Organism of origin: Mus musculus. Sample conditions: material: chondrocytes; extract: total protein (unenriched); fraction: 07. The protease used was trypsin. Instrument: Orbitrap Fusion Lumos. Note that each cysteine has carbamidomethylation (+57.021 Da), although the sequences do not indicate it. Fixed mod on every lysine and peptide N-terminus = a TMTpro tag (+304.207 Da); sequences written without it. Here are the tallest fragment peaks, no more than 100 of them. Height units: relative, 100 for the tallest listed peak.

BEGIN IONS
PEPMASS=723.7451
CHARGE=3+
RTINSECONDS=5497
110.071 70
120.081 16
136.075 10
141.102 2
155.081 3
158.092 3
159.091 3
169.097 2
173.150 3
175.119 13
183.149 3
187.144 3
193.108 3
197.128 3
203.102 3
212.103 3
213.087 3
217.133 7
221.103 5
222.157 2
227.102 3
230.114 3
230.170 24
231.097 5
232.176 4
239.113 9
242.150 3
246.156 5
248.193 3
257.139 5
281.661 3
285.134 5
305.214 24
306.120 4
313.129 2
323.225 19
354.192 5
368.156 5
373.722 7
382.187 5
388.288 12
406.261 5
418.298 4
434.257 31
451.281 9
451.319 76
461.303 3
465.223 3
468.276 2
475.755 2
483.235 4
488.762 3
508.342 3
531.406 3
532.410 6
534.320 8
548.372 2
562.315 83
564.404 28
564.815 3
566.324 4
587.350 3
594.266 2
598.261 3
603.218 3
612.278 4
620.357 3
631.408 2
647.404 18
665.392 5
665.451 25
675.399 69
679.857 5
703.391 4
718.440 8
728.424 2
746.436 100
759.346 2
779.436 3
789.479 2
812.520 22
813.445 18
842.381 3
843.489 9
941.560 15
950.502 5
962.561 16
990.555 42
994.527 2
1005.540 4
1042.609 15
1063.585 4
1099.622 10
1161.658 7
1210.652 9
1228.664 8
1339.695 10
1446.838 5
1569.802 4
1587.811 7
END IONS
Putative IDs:
#1 EQIAPFHTEFTIK (near certain)
Monoisotopic mass: 2168.2127 Da; Precursor mass error: +0.4 ppm; Intensity explained: 74%; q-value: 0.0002; Protein: Conserved oligomeric Golgi complex subunit 3 (Cog3, Q8CI04); Protein positions: 613-625; Residues the ladder does not order: none
Peaks accounted for: {"Imm-H": 110.071, "Imm-F": 120.081, "internal AP-CO": 141.102, "internal AP": 169.097, "internal TE-CO": 203.102, "internal TE-H2O": 213.087, "internal HT-H2O": 221.103, "internal TE": 231.097, "internal HT": 239.113, "internal QI": 242.150, "internal FH-CO": 257.139, "internal FH": 285.134, "whole tag": 305.214, "internal HTE": 368.156, "internal PFH": 382.187, "a(1)": 406.261, "b(1)": 434.257, "y(1)": 451.319, "internal PFHT": 483.235, "a(2)": 534.320, "b(2)": 562.315, "y(2)": 564.404, "internal PFHTE": 612.278, "a(3)": 647.404, "y(3)": 665.451, "b(3)": 675.399, "y(9)-H2O++": 703.391, "a(4)": 718.440, "b(4)-H2O": 728.424, "b(4)": 746.436, "internal PFHTEF": 759.346, "y(4)": 812.520, "b(5)": 843.489, "y(5)": 941.560, "a(6)": 962.561, "b(6)": 990.555, "y(6)": 1042.609, "y(7)-H2O": 1161.658, "b(8)-H2O": 1210.652, "b(8)": 1228.664, "b(9)-H2O": 1339.695, "b(11)-H2O": 1587.811}